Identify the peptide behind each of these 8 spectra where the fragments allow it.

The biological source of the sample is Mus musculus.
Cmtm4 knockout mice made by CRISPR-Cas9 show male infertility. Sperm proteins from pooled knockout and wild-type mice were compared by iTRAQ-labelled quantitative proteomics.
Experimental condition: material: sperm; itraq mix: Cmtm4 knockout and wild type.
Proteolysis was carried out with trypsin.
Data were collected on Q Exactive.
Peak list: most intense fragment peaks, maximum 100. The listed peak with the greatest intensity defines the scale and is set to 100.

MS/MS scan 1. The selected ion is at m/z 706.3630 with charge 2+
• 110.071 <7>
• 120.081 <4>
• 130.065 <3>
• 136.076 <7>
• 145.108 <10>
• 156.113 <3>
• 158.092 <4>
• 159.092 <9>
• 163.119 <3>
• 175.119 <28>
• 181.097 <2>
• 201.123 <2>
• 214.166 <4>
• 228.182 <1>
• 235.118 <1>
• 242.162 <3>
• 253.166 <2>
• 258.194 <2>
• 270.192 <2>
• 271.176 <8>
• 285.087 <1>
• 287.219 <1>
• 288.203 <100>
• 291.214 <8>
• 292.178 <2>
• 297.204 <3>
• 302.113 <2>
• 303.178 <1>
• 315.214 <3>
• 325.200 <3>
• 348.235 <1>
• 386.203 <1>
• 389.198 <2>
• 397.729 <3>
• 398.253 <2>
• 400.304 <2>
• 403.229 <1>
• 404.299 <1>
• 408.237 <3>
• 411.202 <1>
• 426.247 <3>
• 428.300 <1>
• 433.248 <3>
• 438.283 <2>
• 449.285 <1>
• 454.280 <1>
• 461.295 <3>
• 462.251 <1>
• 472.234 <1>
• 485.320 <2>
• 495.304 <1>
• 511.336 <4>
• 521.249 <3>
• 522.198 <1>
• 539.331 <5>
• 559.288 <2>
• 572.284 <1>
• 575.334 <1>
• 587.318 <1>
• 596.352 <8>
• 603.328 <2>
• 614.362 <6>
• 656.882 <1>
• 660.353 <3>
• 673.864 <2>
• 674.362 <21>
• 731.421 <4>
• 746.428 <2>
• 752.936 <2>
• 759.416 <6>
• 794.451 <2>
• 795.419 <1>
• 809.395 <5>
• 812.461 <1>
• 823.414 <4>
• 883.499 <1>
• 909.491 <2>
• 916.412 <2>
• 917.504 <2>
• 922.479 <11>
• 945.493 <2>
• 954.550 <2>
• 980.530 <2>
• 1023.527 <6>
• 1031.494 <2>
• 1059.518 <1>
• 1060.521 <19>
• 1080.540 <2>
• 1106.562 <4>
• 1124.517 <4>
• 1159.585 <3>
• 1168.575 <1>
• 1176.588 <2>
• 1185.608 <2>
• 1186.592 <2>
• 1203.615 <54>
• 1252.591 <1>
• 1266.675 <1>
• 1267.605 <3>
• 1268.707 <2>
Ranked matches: {"[iTRAQ4plex]-PM[Oxidation]TLGYWDIR": "secure, 99%"}
Assignments: 288.203 y2, 175.119 y1, 674.362 p-CH4SO++, 1060.521 b8-CH4SO, 922.479 y7, 145.108 whole tag, 159.092 imm(W), 596.352 b5-CH4SO, 271.176 y2-NH3, 136.076 imm(Y), 759.416 b6-CH4SO, 1023.527 y8, 809.395 y6, 539.331 b4-CH4SO, 823.414 b6, 158.092 y1-NH3, 1106.562 y9-CH4SO, 214.166 a1, 1124.517 b8, 660.353 b5, 426.247 b3-CH4SO, 325.200 b2-CH4SO, 242.162 b1, 302.113 internal-WD, 389.198 b2, 603.328 b4, 945.493 b7-CH4SO, 270.192 y2-H2O, 572.284 y4-NH3, 795.419 a6, 403.229 y3, 472.234 b3-H2O, 575.334 a4, 386.203 y3-NH3, 462.251 a3, 522.198 internal-GYWD

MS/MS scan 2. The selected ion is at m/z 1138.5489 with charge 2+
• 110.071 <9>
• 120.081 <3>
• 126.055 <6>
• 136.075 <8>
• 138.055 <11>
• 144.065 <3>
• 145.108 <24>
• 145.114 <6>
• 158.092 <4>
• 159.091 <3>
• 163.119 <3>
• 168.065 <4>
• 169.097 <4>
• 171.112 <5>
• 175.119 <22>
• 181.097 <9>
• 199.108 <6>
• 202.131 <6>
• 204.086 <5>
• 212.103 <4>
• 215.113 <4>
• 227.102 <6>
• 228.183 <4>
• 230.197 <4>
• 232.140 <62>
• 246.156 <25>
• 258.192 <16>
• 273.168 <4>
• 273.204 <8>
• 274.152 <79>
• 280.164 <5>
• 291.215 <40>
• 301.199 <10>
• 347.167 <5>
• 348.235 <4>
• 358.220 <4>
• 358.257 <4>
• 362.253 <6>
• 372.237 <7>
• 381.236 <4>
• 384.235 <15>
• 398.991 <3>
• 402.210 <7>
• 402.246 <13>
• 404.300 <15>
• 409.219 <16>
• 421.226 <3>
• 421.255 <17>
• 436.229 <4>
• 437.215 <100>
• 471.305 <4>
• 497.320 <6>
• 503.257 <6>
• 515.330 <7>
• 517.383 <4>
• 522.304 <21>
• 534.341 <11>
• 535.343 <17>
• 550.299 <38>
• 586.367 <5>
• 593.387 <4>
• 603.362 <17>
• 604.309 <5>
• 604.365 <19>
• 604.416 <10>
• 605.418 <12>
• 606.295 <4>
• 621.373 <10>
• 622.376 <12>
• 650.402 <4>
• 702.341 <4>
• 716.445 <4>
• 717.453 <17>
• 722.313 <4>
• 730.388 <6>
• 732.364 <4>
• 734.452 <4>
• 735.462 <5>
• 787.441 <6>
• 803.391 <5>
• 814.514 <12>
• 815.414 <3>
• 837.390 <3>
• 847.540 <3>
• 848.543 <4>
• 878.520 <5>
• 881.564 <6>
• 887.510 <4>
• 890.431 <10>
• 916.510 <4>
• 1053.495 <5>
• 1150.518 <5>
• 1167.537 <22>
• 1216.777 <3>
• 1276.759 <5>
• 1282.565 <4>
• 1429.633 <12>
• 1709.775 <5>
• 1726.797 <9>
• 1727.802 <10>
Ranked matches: {"[iTRAQ4plex]-EYIPTVFDNYSAQSAVDGR": "secure, 99%"}
Assignments: 437.215 b2, 274.152 b1, 232.140 y2, 550.299 b3, 246.156 a1, 145.108 whole tag, 175.119 y1, 1167.537 y11, 522.304 a3, 409.219 a2, 1429.633 y13, 1727.802 y16 isotope, 890.431 y9, 181.097 internal-PT-H2O, 1726.797 y16, 136.075 imm(Y), 730.388 b5-H2O, 199.108 internal-PT, 347.167 y3, 171.112 internal-AV, 1150.518 y11-NH3, 604.309 y6, 1053.495 y10, 1709.775 y16-NH3, 1282.565 y12, 158.092 y1-NH3, 732.364 y7, 215.113 y2-NH3, 120.081 imm(F)

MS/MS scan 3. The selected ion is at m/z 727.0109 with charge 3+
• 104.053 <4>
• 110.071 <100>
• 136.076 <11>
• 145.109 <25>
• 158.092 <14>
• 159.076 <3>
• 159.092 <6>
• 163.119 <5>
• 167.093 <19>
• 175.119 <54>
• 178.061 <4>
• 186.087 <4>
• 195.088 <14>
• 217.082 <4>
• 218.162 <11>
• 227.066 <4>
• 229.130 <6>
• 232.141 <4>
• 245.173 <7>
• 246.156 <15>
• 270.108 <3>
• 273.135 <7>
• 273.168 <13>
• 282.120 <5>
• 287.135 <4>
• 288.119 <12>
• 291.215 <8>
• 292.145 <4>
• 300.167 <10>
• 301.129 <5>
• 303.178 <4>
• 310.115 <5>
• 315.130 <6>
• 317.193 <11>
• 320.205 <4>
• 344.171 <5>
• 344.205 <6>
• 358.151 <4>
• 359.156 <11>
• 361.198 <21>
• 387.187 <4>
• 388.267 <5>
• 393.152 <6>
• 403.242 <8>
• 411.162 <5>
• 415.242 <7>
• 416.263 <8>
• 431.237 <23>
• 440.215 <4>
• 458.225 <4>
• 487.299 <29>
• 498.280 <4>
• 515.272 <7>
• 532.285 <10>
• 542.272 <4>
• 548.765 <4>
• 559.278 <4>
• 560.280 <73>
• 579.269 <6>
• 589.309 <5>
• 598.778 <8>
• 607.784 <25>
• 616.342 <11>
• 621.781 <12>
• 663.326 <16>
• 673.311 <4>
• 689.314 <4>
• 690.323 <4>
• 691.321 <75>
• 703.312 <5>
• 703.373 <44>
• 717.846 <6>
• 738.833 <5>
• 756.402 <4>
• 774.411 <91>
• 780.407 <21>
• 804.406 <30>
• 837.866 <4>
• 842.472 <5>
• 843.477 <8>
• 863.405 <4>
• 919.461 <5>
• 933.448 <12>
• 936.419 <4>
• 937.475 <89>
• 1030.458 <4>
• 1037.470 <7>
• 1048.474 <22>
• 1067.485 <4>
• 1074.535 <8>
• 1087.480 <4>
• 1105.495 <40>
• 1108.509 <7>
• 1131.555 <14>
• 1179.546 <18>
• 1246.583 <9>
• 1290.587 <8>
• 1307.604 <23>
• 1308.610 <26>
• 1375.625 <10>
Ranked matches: {"[iTRAQ4plex]-TGQEMIEDGHYASEAVAAR": "secure, 99%"}
Assignments: 110.071 imm(H), 774.411 y8, 937.475 y9, 691.321 b5, 560.280 b4, 175.119 y1, 703.373 y7, 1105.495 b9, 804.406 b6, 487.299 y5, 145.109 whole tag, 431.237 b3, 1048.474 b8, 167.093 internal-GH-CO, 663.326 a5, 246.156 b1, 158.092 y1-NH3, 1131.555 y11, 195.088 internal-GH, 621.781 b10++, 933.448 b7, 288.119 internal-ASE, 616.342 y6, 317.193 y3, 136.076 imm(Y), 218.162 a1, 359.156 internal-ASEA, 1375.625 y13, 300.167 y3-NH3, 532.285 a4, 1246.583 y12, 403.242 a3, 1074.535 y10, 416.263 y4, 273.135 internal-HY-CO, 229.130 y2-NH3, 315.130 internal-GQE, 301.129 internal-HY, 919.461 y9-H2O, 703.312 b11++, 738.833 b12++, 310.115 internal-DGH, 358.151 internal-GHY, 217.082 internal-SE, 303.178 b2, 756.402 y8-H2O, 1030.458 b8-H2O, 1087.480 b9-H2O, 186.087 internal-GQ, 673.311 b5-H2O, 387.187 internal-SEAV, 104.053 imm(M), 837.866 b14-H2O++, 542.272 b4-H2O, 270.108 internal-ASE-H2O, 159.076 internal-AS

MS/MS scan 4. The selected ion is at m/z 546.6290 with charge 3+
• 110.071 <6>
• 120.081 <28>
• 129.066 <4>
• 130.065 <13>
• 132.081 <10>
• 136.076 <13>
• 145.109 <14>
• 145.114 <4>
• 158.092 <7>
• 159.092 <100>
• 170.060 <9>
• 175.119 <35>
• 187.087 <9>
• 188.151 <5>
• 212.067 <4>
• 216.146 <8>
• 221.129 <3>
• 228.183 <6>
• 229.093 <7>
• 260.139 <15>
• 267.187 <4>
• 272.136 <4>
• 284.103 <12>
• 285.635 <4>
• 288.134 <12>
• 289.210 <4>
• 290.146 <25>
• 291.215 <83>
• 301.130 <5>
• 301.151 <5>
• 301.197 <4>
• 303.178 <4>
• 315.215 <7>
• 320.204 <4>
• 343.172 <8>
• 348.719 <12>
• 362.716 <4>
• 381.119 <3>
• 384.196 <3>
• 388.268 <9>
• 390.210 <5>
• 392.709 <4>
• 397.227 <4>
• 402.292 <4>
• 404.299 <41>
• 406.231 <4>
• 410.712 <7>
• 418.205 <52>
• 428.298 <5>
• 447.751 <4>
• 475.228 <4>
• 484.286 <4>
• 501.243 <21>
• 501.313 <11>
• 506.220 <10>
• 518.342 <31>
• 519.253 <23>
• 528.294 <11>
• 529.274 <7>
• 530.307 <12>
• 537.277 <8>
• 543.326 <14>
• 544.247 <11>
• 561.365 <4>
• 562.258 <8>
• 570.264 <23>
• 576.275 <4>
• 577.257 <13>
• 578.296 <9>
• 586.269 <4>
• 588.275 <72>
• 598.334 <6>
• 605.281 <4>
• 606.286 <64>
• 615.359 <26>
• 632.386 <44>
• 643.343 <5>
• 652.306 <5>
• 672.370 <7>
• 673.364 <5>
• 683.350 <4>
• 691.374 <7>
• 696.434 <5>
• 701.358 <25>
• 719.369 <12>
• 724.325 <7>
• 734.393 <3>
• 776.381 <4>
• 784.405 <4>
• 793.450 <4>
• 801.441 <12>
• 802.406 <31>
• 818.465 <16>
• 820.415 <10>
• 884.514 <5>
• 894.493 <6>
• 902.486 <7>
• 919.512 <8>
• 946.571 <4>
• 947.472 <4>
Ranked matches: {"[iTRAQ4plex]-ASDTSITWNNLK[iTRAQ4plex]": "secure, 99%"}
Assignments: 159.092 imm(W), 291.215 y1, 588.275 b5-H2O, 606.286 b5, 418.205 b3, 632.386 y4, 404.299 y2, 518.342 y3, 802.406 b7-H2O, 615.359 y4-NH3, 701.358 b6-H2O, 519.253 b4, 501.243 b4-H2O, 818.465 y5, 260.139 internal-TW-CO, 145.109 whole tag, 719.369 b6, 288.134 internal-TW, 801.441 y5-NH3, 501.313 y3-NH3, 820.415 b7, 216.146 b1, 919.512 y6, 691.374 a6, 902.486 y6-NH3, 229.093 internal-NN, 301.130 internal-WN, 188.151 a1, 390.210 a3, 303.178 b2

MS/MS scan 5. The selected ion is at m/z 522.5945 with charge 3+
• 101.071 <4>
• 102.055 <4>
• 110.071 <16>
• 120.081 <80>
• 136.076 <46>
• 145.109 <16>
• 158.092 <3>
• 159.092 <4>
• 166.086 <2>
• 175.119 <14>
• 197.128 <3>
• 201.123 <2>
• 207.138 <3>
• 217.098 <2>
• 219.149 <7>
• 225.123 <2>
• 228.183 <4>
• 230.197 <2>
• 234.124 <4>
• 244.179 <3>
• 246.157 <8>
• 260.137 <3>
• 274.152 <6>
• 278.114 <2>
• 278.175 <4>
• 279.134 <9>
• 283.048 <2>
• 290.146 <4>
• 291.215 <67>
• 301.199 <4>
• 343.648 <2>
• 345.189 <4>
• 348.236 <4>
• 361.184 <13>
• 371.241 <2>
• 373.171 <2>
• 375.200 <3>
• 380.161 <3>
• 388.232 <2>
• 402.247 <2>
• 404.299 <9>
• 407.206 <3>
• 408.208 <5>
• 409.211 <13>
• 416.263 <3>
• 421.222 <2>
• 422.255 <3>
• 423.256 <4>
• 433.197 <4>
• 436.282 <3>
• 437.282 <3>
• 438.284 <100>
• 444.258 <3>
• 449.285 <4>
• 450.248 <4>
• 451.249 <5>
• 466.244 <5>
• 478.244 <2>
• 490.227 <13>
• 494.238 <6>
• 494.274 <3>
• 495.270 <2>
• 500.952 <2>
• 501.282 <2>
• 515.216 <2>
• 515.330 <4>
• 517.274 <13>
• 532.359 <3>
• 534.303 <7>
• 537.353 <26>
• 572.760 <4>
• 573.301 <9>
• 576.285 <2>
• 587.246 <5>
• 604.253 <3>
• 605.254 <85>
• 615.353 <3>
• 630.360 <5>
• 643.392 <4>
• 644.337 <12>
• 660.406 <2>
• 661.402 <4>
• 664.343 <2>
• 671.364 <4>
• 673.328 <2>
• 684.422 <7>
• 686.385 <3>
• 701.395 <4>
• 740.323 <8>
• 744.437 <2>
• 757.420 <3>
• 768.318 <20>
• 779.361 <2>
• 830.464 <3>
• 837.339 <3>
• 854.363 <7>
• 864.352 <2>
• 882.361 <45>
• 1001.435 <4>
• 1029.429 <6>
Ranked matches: {"[iTRAQ4plex]-TDEDYNFVFK[iTRAQ4plex]": "secure, 99%"}
Assignments: 438.284 y2, 605.254 b4, 120.081 imm(F), 291.215 y1, 136.076 imm(Y), 882.361 b6, 537.353 y3, 768.318 b5, 145.109 whole tag, 490.227 b3, 361.184 b2, 740.323 a5, 246.157 b1, 684.422 y4, 854.363 a6, 1029.429 b7, 587.246 b4-H2O, 1001.435 a7, 102.055 imm(E), 864.352 b6-H2O, 278.114 internal-YN

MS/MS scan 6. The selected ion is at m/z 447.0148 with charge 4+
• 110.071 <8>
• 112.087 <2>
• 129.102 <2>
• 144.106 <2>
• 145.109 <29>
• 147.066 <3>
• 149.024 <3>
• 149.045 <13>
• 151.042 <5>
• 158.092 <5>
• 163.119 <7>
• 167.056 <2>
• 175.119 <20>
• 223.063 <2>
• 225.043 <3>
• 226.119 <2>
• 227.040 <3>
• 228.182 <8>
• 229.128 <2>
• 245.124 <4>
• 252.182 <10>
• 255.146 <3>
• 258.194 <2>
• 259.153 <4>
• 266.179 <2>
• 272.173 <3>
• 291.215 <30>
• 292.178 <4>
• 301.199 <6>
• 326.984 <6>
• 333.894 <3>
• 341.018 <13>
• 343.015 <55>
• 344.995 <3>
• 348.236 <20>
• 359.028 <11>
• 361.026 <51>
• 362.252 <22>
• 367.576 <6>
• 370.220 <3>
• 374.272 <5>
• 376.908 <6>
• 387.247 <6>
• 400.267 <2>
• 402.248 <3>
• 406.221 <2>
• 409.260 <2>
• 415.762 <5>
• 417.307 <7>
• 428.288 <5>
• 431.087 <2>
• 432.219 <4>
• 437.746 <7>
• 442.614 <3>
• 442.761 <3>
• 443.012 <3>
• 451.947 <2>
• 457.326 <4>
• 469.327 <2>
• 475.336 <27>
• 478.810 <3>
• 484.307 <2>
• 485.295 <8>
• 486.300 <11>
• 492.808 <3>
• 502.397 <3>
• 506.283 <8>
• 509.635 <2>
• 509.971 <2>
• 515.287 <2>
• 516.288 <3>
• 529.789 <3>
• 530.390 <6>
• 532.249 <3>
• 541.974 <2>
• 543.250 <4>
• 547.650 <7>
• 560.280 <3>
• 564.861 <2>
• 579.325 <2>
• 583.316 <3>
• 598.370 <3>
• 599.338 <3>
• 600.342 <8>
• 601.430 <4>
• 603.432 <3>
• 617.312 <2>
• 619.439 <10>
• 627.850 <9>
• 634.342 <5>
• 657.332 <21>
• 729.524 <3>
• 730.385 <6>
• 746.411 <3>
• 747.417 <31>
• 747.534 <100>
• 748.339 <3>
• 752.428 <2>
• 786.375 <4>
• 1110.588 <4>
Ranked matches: {"[iTRAQ4plex]-NK[iTRAQ4plex]PVK[iTRAQ4plex]EPQQER": "probable, 90%"}
Assignments: 145.109 whole tag, 657.332 y5, 175.119 y1, 627.850 y9++, 376.908 b6+++, 158.092 y1-NH3, 432.219 y3, 786.375 y6, 259.153 b1, 543.250 y4-NH3, 529.789 y7++, 560.280 y4, 333.894 b5+++, 442.761 p-NH3++++, 443.012 p-NH3++++ isotope, 509.971 y10+++ isotope, 266.179 b2++, 409.260 b7+++, 112.087 imm(R-NH3), 451.947 b8+++, 579.325 y8++, 509.635 y10+++, 564.861 b6++

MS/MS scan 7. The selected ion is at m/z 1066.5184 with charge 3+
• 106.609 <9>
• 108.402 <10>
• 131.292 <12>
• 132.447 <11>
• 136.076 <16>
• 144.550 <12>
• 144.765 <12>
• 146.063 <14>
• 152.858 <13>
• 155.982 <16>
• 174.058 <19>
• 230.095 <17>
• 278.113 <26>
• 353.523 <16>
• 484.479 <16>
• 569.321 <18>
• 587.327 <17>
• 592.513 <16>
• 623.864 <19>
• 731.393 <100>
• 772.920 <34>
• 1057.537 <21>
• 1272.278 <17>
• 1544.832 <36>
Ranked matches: {"[Acetyl]-MDSPC[Carbamidomethyl]TSESIYNLIPSDLK[iTRAQ4plex]EPPQHPR": "uncertain, 60%", "something unlisted": "uncertain, 40%"}
Assignments: 731.393 y6, 1544.832 y12, 772.920 y12++, 278.113 internal-YN, 174.058 b1, 136.076 imm(Y), 146.063 a1

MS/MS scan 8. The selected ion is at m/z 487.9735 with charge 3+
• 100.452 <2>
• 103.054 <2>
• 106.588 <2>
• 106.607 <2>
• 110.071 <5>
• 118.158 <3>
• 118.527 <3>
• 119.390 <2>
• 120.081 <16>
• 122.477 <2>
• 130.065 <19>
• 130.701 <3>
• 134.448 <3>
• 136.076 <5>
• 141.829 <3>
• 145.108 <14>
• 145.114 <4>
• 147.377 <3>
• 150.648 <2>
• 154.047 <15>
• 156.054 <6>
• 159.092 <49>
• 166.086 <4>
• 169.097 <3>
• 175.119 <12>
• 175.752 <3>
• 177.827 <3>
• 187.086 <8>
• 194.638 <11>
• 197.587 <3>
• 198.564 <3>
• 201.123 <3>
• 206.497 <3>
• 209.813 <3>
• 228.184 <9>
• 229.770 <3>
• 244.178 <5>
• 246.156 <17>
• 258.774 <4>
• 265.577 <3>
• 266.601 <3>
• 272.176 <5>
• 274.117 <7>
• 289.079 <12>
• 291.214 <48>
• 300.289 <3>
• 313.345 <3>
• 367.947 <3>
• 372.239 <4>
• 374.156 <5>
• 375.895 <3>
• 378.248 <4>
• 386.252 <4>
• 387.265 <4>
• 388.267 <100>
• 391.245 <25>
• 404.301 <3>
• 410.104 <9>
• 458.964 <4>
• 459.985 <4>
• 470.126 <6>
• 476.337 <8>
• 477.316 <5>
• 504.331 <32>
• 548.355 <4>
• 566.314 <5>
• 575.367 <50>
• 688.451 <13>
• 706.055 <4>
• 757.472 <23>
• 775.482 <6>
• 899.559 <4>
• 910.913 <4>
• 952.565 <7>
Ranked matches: {"[iTRAQ4plex]-VFIALSWIPK[iTRAQ4plex]": "secure, 99%"}
Assignments: 388.267 y2, 575.367 b4, 159.092 imm(W), 291.214 y1, 504.331 b3, 391.245 b2, 757.472 b6-H2O, 120.081 imm(F), 145.108 whole tag, 688.451 b5, 194.638 y2++, 476.337 a3, 274.117 internal-SW, 775.482 b6, 244.178 b1, 201.123 internal-LS